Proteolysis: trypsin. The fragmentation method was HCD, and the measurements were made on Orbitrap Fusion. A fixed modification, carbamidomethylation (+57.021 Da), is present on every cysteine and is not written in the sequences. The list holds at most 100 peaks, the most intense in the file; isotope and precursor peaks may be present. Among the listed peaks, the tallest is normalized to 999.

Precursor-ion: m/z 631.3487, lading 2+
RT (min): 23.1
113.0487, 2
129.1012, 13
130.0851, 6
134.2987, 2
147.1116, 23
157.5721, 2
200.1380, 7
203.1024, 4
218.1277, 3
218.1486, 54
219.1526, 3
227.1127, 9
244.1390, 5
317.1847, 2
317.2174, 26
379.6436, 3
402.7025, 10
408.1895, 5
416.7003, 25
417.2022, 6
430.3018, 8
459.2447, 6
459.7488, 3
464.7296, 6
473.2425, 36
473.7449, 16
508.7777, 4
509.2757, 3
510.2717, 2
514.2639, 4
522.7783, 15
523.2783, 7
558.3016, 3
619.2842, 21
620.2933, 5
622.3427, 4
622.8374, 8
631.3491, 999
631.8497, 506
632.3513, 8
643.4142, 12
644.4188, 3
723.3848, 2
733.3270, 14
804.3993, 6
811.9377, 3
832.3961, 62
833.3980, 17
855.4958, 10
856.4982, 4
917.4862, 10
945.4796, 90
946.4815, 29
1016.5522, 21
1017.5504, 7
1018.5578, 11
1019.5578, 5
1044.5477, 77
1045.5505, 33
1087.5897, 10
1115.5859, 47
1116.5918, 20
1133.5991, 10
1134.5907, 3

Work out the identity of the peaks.
prec++ at 631.3491 | prec++ isotope at 631.8497 | b8 at 945.4796 | b9 at 1044.5477 | b7 at 832.3961 | y2 at 218.1486 | b10 at 1115.5859 | b8++ at 473.2425 | b9 isotope at 1045.5505 | b8 isotope at 946.4815 | y3 at 317.2174 | b7++ at 416.7003 | y1 at 147.1116 | b5 at 619.2842 | a9 at 1016.5522 | b10 isotope at 1116.5918 | b7 isotope at 833.3980 | b8++ isotope at 473.7449 | b9++ at 522.7783 | b6 at 733.3270 | y1-H2O at 129.1012 | y6 at 643.4142 | y9 at 1018.5578 | a8 at 917.4862 | y8 at 855.4958 | a10 at 1087.5897 | b2-NH3 at 227.1127 | prec-NH3++ at 622.8374 | prec++ 2nd isotope at 632.3513 | y4 at 430.3018 | b9++ isotope at 523.2783 | y2-H2O at 200.1380 | a9 isotope at 1017.5504 | b8-NH3++ at 464.7296 | a7 at 804.3993 | y1-NH3 at 130.0851 | b7++ isotope at 417.2022 | b2 at 244.1390 | b7-NH3++ at 408.1895 | b5 isotope at 620.2933 | y9 isotope at 1019.5578 | y8 isotope at 856.4982 | prec-H2O++ at 622.3427 | b9-NH3++ at 514.2639 | y2 isotope at 219.1526 | b10++ at 558.3016 | y6 isotope at 644.4188

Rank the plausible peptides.
SRYPDNVLVAK (prob. 99%)